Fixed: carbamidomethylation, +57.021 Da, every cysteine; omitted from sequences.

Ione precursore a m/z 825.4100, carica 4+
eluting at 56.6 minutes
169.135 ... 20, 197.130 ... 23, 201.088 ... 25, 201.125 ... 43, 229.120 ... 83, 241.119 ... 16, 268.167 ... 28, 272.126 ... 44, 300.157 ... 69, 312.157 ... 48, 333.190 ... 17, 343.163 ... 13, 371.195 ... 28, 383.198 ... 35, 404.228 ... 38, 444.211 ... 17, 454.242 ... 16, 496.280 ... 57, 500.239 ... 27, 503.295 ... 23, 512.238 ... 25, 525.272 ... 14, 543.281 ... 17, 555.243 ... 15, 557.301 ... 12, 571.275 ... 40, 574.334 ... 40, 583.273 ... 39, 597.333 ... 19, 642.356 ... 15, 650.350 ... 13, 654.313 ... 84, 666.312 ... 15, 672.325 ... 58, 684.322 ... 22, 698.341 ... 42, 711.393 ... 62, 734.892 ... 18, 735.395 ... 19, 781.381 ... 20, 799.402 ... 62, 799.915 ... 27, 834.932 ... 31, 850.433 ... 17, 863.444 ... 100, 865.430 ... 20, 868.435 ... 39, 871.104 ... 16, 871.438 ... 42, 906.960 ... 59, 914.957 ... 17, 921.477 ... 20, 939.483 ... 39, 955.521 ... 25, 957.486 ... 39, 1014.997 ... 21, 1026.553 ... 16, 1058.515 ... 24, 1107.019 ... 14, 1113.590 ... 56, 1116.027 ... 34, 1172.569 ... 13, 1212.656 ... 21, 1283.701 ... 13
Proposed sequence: VEAAEATP(ox)VALDSDTSGAENAAVSAMLHAVAASR, 0.99
Theoretical neutral mass: 3297.5783 Da; Error: +9.9 ppm; Explained intensity: 61%; Cleavages seen: 25 of 33; Observed mass: 3297.611 Da; Order not shown by the fragments: V1-E2, P8-A10, A18-E19, N20-A21, M26-L27, A32-R34
Ion assignments: 333.190 = y3; 404.228 = y4; 503.295 = y5; 574.334 = y6; 711.393 = y7; 955.521 = y9; 1026.553 = y10; 1113.590 = y11; 557.301 = y11^2+; 1212.656 = y12; 1283.701 = y13; 642.356 = y13^2+; 734.892 = y15^2+; 834.932 = y17^2+; 863.444 = y18^2+; 906.960 = y19^2+; 957.486 = y20^2+; 1014.997 = y21^2+; 1058.515 = y22^2+; 1116.027 = y23^2+; 1172.569 = y24^2+; 229.120 = b2; 300.157 = b3; 371.195 = b4; 500.239 = b5; 571.275 = b6; 672.325 = b7; 1107.019 = y23-H2O^2+; 654.313 = b7-H2O; 201.125 = a2; 543.281 = a6; 201.088 = int. EA; 272.126 = int. EAA; 343.163 = int. AAEA; 735.395 = y15^2+ isotope

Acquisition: Organism of origin: Homo sapiens. Peptides were generated by digestion with trypsin. The data were collected using HCD fragmentation.